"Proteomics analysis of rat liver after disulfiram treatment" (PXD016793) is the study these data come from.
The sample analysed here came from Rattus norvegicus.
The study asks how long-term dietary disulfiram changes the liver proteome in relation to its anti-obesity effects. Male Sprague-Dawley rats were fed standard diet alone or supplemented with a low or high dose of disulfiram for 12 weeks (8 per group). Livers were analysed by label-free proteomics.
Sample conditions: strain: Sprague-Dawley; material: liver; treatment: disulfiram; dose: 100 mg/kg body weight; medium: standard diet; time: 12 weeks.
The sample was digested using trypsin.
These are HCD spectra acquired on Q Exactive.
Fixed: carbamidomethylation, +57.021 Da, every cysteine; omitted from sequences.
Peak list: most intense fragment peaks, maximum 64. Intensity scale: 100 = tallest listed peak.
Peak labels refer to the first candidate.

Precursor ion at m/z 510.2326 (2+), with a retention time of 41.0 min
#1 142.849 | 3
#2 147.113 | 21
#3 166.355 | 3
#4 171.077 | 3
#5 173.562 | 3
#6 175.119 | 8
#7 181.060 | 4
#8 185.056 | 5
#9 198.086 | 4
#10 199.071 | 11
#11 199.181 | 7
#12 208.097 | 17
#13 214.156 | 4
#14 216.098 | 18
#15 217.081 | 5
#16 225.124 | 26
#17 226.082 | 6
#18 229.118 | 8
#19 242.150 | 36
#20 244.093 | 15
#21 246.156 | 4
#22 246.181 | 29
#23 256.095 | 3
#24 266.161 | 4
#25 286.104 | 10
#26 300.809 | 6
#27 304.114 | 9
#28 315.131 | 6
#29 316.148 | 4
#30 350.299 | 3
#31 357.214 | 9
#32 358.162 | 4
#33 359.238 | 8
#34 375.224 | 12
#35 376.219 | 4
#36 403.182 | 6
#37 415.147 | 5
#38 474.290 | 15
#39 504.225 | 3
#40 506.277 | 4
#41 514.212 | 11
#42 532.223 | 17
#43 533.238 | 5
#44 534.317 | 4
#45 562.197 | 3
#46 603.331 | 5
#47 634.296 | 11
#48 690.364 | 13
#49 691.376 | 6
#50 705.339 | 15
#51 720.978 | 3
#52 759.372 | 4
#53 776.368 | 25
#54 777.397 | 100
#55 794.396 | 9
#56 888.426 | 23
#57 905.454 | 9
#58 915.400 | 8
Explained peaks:
y1: 175.119
y2: 246.156
y3: 359.238
y5: 634.296
y6: 705.339
y7: 776.368
b2: 244.093
b3: 315.131
b2-H2O: 226.082
a2: 216.098
Best candidate: NEAACDIAR
Reliability: 99%
Other possibilities: none
Formula: C39H66N14O16S; Calculated mass: 1018.4502 Da; Error: +0.4 ppm; Explained intensity: 18%; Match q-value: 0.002; Neutral mass: 1018.451 Da; Order not fixed by the main ion series: N1-E2, C5-D6